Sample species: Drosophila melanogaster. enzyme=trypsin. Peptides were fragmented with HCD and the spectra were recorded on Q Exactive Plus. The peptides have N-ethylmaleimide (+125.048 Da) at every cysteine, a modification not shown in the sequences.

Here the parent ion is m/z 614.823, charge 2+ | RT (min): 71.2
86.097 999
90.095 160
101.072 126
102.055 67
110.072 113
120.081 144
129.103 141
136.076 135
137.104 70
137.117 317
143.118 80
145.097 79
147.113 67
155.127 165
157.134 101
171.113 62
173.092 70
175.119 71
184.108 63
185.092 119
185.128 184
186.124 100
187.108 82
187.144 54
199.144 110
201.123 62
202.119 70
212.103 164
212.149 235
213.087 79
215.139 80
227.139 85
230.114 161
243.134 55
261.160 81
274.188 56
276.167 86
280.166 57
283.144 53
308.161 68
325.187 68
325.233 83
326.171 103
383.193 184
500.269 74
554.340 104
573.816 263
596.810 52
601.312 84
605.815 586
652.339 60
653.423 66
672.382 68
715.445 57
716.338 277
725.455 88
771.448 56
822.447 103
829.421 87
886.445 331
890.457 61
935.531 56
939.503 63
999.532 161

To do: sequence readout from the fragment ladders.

Converting the precursor at m/z 614.823 (2+) to neutral mass gives 1227.631 Da.

For the y series, read from the C-terminus and start from water plus a proton (19.018):
y1 155.127: +136.109 = K(+8.01)
y2 212.149: +57.022 = G
y3 325.233: +113.084 = L/I
y5 601.312: +276.079 = possibly E + M(+15.99) (order not shown)
y6 716.338: +115.026 = D
y7 829.421: +113.083 = L/I
y8 886.445: +57.024 = G
y9 999.532: +113.087 = L/I
Beyond the last y ion, up to the whole peptide (MH+): 229.11 = possibly Q + T (order not shown)

Reading, N- to C-terminus: <229.11>LGLD<276.079>LGK(+8.01) (unresolved stretches are given as masses). Leu and Ile weigh the same, so both are written L.

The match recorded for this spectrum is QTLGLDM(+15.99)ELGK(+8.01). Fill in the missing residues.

The gap of 229.11 is QT, calculated 229.106.
The gap of 276.079 is M(+15.99)E, calculated 276.078.
Peptide mass: 1227.626 Da (calculated).

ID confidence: confident
Fragment ions:
155.127: y1
212.149: y2
325.233: y3
601.312: y5
716.338: y6
829.421: y7
886.445: y8
999.532: y9
500.269: y9++
230.114: b2
137.117: y1-H2O
652.339: y6-CH4SO
822.447: y8-CH4SO
935.531: y9-CH4SO
212.103: b2-H2O
213.087: b2-NH3
325.187: b3-H2O
326.171: b3-NH3
383.193: b4-NH3
101.072: a1
202.119: a2
605.815: prec-H2O++
143.118: LG-CO internal
171.113: LG internal
187.144: TL-CO internal
215.139: TL internal
243.134: EL internal
86.097: L/I immonium
102.055: E immonium